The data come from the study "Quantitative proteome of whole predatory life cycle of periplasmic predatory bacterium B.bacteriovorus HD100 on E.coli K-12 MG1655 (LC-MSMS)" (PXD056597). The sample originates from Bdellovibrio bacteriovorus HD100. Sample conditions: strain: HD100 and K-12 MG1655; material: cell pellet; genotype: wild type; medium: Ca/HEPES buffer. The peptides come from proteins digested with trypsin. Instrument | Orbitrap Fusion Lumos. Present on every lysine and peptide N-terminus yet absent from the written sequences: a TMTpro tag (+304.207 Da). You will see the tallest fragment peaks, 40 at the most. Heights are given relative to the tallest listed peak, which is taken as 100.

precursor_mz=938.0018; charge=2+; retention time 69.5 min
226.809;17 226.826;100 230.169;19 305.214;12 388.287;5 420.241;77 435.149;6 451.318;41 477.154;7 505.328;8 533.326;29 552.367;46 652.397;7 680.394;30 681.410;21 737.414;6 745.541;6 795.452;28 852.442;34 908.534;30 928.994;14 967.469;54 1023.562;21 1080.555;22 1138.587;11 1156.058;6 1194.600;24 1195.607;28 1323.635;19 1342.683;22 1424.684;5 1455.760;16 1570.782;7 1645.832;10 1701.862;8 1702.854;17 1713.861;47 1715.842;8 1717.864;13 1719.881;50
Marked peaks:
- y(1) +K, 451.32
- y(2) +T, 552.37
- y(3) +E, 681.41
- y(4) +N, 795.45
- y(5) +I, 908.53
- y(6) +D, 1023.56
- y(7) +D, 1138.59
- y(8) +G, 1195.61
- y(9) +F, 1342.68
- y(10) +I, 1455.76
- b(1) +D, 420.24
- b(2) +I, 533.33
- b(3) +F, 680.39
- b(4) +G, 737.41
- b(5) +D, 852.44
- b(6) +D, 967.47
- b(7) +I, 1080.56
- b(8) +N, 1194.60
- b(9) +E, 1323.64
- b(10) +T, 1424.68
- a(2), 505.33
- a(3), 652.40
- prec-H2O^2, 928.99
- internal-FGDD, 435.15
- whole tag, 305.21
Ranked matches:
- DIFGDDINETK 99%
Elemental formula: C70[13C]14H133N15[15N]4O28
Monoisotopic mass: 1873.9919 Da
Precursor error: -1.5 ppm
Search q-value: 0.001
Species: Bdellovibrio bacteriovorus